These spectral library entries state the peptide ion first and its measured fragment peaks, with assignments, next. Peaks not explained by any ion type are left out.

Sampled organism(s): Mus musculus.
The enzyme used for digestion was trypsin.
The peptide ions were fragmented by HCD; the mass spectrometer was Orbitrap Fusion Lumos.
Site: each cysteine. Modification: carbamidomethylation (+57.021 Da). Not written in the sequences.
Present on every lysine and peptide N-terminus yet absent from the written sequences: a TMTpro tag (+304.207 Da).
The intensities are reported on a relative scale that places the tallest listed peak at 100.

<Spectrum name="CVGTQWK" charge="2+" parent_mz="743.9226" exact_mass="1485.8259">
<mz>1036.522 1022.594 923.530 866.510 850.444 765.458 735.402 637.399 621.337 564.315 536.321 465.247 451.321 437.249 305.215</mz>
<height>22 28 41 21 77 34 26 60 34 51 28 81 100 30 70</height>
<annotation>"b6+" "y6+" "y5+" "y4+" "b5+" "y3+" "precursor-NH3++" "y2+" "b3+" "b2+" "a2+" "b1+" "y1+" "a1+" "tag ion"</annotation>
</Spectrum>
P(correct): 99%